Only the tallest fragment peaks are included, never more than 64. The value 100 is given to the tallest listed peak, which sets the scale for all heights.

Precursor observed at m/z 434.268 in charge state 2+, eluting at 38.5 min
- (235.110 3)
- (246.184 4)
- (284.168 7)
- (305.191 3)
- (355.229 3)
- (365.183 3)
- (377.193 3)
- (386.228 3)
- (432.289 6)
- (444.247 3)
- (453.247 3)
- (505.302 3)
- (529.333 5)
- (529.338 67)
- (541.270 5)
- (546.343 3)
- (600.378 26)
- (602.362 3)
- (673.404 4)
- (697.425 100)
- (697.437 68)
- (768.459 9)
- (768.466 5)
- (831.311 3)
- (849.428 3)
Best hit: VAPAPSVVK
Match confidence: 0.99
Modified residues: none; Cleavages seen: 6 of 8; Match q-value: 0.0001; Neutral mass: 866.521 Da
Peak identities: {"246.184": "y2", "432.289": "y4", "529.333": "y5", "600.378": "y6", "697.425": "y7", "768.459": "y8"}

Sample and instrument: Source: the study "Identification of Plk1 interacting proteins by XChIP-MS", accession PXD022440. The origin of the sample is Xenopus laevis. The sample: material: chromatin immunoprecipitate from sperm nuclei replicated in egg extract; extract: formaldehyde cross-linked chromatin immunoprecipitation, in-gel tryptic digest. Protease: trypsin. For these measurements the instrument was TripleTOF 4600.